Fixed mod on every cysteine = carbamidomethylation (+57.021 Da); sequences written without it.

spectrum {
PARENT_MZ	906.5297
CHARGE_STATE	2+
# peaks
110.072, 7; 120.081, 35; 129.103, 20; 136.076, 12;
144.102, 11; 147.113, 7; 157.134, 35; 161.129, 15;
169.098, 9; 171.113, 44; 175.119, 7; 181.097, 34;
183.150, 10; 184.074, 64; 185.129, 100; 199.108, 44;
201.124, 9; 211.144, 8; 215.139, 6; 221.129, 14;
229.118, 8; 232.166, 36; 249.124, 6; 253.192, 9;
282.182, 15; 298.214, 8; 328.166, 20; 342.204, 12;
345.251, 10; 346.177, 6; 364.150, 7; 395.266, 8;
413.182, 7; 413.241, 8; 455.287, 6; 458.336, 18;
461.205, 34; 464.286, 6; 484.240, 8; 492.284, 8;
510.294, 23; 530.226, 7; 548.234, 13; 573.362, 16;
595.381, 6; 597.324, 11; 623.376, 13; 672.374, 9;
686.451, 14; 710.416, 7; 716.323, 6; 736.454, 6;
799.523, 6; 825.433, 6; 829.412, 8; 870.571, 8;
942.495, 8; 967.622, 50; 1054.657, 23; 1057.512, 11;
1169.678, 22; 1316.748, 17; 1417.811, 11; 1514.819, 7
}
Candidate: unidentified
Precursor neutral mass: 1811.045 Da

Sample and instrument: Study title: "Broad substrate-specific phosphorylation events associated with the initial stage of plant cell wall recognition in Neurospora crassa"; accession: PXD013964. The sample derives from Neurospora crassa. The study asks how Neurospora crassa changes protein phosphorylation in the first minutes after sensing plant cell wall-related sugars. Sucrose-grown wild-type mycelium was starved briefly, then shifted for 2 min to D-galacturonic acid plus L-rhamnose, D-glucose, D-xylose, cellobiose or glucomannodextrins, or kept for 1 h without carbon, with 4 biological replicates. Global proteome and IMAC-enriched phosphoproteome were measured label-free. Experimental condition: strain: FGSC 2489; genotype: wild type; medium: Vogel's salts, pre-grown on 2% sucrose; treatment: cellobiose; dose: 0.5%; time: 2 minute. The sample was digested using trypsin. The instrument was Q Exactive.